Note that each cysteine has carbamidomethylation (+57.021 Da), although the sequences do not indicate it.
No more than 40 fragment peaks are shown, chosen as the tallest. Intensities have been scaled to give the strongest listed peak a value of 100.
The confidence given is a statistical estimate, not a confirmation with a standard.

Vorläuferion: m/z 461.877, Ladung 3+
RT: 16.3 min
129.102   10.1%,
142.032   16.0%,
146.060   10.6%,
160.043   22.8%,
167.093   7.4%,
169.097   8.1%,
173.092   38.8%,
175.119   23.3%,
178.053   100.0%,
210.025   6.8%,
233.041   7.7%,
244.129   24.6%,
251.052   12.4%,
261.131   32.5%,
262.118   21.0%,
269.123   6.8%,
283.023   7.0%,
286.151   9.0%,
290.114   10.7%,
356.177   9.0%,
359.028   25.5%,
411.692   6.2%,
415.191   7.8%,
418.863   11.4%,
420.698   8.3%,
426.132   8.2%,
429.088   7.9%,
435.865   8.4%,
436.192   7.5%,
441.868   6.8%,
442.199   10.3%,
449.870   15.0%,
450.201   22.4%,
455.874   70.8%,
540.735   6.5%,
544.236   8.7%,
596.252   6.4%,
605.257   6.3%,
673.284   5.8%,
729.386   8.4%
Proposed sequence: EREEEEQLKR with a calcium ion in place of two protons (+37.947 Da) (unlocalised) 90%
From protein: Gap junction alpha-3 protein (GJA3, Q9Y6H8)
Position in protein: 108-117
Measured neutral mass: 1382.609 Da
Assignments:
129.102   10.1% [n/a],
142.032   16.0% [n/a],
146.060   10.6% [n/a],
160.043   22.8% [n/a],
167.093   7.4% [n/a],
169.097   8.1% [n/a],
173.092   38.8% [n/a],
175.119   23.3% [y1],
178.053   100.0% [n/a],
210.025   6.8% [n/a],
233.041   7.7% [n/a],
244.129   24.6% [n/a],
251.052   12.4% [n/a],
261.131   32.5% [n/a],
262.118   21.0% [n/a],
269.123   6.8% [b2-NH3],
283.023   7.0% [n/a],
286.151   9.0% [b2],
290.114   10.7% [n/a],
356.177   9.0% [y5++],
359.028   25.5% [n/a],
411.692   6.2% [y6-H2O++],
415.191   7.8% [b3],
418.863   11.4% [y9+++],
420.698   8.3% [y6++],
426.132   8.2% [n/a],
429.088   7.9% [n/a],
435.865   8.4% [n/a],
436.192   7.5% [n/a],
441.868   6.8% [n/a],
442.199   10.3% [n/a],
449.870   15.0% [n/a],
450.201   22.4% [n/a],
455.874   70.8% [precursor-H2O+++],
540.735   6.5% [y8-H2O++],
544.236   8.7% [b4],
596.252   6.4% [b9-H2O++],
605.257   6.3% [b9++],
673.284   5.8% [b5],
729.386   8.4% [n/a]

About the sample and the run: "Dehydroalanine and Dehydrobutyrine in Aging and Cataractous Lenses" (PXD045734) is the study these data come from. Taxon: Homo sapiens. Sample details: material: lens fiber cells; extract: urea-insoluble fraction. Proteins were proteolysed with trypsin. Spectra were recorded on Q Exactive using HCD fragmentation.